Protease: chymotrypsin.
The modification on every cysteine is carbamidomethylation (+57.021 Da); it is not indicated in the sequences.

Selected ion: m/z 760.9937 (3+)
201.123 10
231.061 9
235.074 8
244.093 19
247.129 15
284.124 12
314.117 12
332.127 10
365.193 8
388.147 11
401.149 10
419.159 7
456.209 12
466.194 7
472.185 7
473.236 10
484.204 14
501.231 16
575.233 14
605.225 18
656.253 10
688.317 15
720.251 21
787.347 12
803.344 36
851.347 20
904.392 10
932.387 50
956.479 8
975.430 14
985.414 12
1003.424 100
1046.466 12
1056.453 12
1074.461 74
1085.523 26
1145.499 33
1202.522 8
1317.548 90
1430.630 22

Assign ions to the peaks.
247.129 y2; 851.347 y8; 575.233 b5; 688.317 b6; 803.344 b7; 932.387 b8; 1003.424 b9; 1074.461 b10; 1145.499 b11; 1202.522 b12; 1317.548 b13; 1430.630 b14; 787.347 y8-64; 985.414 b9-18; 1056.453 b10-18; 904.392 a8; 975.430 a9; 1046.466 a10; 231.061 internal DD; 235.074 internal SM(ox); 244.093 internal DQ; 314.117 internal PSM(ox)-18; 332.127 internal PSM(ox); 419.159 internal PSM(ox)S; 605.225 internal PSM(ox)SAD

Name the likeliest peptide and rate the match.
GDQHHLDEAAAGDIPSM(ox)SADDL (99%)

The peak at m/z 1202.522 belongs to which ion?
Ion: b12. m/z: 1202.522. Corresponds to the first 12 residues (GDQHHLDEAAAG), charge 1+.

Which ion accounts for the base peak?
That peak, m/z 1003.424, is b9: the first 9 residues (GDQHHLDEA), charge 1+.

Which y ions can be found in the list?
y2 and y8.

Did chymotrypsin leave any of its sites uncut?
Yes; the enzyme missed 1, after L6.